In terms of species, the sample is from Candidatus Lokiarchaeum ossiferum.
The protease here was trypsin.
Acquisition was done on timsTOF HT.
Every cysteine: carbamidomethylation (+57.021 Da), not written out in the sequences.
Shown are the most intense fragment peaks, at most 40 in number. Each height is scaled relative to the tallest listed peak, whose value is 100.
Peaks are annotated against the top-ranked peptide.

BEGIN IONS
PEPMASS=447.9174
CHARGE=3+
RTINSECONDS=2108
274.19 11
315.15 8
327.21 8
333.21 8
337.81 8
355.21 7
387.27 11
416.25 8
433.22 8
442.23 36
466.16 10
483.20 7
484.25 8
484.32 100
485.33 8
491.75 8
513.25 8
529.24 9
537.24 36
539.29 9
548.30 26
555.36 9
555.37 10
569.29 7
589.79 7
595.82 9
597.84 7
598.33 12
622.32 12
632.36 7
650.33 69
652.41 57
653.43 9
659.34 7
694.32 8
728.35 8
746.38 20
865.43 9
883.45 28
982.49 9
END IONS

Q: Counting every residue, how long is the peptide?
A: Number of residues: 11.

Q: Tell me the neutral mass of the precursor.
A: 1340.730 Da. Working: subtract the proton mass 1.00728 from the m/z, then multiply by 3.

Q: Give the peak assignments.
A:
355.21	y3+ +AHK
746.38	y6+ +DYI
883.45	y7+ +H
442.23	y7++
982.49	y8+ +V
491.75	y8++
548.30	y9++ +L
597.84	y10++ +V
865.43	y7-H2O+
433.22	y7-H2O++
539.29	y9-H2O++
529.24	internal-HDYI

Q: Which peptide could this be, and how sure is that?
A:
* FVLVHDYIAHK, confident

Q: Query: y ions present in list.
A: y3, y6, y7, y8, y9 and y10.